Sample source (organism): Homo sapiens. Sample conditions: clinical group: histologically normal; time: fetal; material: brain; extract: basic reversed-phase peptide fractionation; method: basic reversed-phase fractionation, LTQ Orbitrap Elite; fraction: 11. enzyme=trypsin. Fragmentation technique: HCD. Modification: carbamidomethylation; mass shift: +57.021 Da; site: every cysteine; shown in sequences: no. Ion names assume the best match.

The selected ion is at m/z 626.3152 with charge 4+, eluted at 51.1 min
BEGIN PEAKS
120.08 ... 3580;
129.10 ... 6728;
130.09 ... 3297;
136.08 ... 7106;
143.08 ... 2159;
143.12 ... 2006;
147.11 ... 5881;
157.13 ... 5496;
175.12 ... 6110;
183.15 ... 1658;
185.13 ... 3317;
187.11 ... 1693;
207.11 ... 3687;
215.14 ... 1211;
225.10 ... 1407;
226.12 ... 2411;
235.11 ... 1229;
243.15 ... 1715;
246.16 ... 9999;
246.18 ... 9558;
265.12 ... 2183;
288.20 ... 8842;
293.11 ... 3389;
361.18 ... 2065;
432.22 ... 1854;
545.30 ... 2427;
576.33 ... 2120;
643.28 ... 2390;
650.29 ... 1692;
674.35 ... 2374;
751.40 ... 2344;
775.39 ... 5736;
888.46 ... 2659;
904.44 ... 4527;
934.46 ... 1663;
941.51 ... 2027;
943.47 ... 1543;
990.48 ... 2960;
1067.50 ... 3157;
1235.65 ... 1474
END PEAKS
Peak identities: 147.11 y1 +K; 246.18 y2 +V; 751.40 y6; 888.46 y7 +H; 1235.65 y10 +PIH; 129.10 y1-H2O; 130.09 y1-NH3; 934.46 y17-NH3++; 120.08 immonium F; 136.08 immonium Y
Peptide: (ac)-VSFNKPDSHGGVPIHHYQVDVK, probability 0.60; alternatively other, probability 0.40